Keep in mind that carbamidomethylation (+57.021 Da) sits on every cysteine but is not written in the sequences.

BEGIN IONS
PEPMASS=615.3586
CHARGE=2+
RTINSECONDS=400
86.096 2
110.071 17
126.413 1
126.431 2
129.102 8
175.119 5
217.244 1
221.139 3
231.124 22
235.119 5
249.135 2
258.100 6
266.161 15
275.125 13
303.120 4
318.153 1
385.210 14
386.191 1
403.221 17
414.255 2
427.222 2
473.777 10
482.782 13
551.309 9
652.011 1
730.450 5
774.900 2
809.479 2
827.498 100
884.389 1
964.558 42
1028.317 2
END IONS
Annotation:
175.12  y1 +R
730.45  y6
827.50  y7 +P
414.26  y7²⁺
964.56  y8 +H
482.78  y8²⁺
551.31  y9²⁺ +H
266.16  b2 +KH
403.22  b3 +H
809.48  y7-H2O
473.78  y8-H2O²⁺
249.14  b2-NH3
385.21  b3-H2O
386.19  b3-NH3
235.12  int. HP
275.13  int. HH
427.22  int. PTEV
86.10  immonium L/I
110.07  immonium H
Best match: KHHPTEVILR (confidence 99%)
Modified residues: none
Molecular formula: C55H92N18O14
Mass error: -1.1 ppm
Bond coverage: 5 of 9
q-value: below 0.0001
From protein: Nup53p-like protein (SMACR_05469, A0A8S8ZDG6)
Protein positions: 116-125
Measured neutral mass: 1228.703 Da
Order taken from the database: T5-L9

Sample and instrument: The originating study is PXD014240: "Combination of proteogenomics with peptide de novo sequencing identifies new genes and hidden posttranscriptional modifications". The sample analysed here came from Sordaria macrospora. The protease used was trypsin.